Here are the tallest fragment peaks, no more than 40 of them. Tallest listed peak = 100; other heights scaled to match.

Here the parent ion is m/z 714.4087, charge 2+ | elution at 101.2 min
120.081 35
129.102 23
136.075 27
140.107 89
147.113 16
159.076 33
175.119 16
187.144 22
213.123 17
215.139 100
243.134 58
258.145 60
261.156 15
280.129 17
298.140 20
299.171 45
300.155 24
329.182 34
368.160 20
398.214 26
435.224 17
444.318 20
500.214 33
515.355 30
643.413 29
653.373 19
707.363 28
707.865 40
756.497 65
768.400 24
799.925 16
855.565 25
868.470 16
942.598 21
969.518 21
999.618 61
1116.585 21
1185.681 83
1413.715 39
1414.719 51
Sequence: IEGEGSVLQAK[Propionyl]LK - 90%
Modifications: propionylation on K11 | Chemical formula: C63H110N16O21 | Calculated mass: 1426.8031 Da | Error: -0.2 ppm | Bonds covered: 10 of 12 | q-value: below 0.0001 | Source protein: Major vault protein (MVP, Q14764) | Location: 735-747 | Organism: Homo sapiens | Observed mass: 1426.803 Da | Order not fixed by the main ion series: I1-E2, K11-L12
Peak assignments: 147.113 y1 +K, 444.318 y3 +K[Propionyl]L, 515.355 y4 +A, 643.413 y5 +Q, 756.497 y6 +L, 855.565 y7 +V, 942.598 y8 +S, 999.618 y9 +G, 1185.681 y11 +GE, 243.134 b2 +IE, 300.155 b3 +G, 129.102 y1-H2O, 215.139 a2

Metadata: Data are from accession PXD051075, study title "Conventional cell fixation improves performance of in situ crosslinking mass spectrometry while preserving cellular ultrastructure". Species in the dataset: Escherichia coli and Homo sapiens. The sample: strain: A549; material: cells; treatment: 4% formaldehyde fixation; dose: 1 mM labeling reagent; time: 30 min labeling; medium: Ham's F-12K with 10% FBS. Cleaved with trypsin. Fragment spectra were generated by HCD and measured on Orbitrap Eclipse.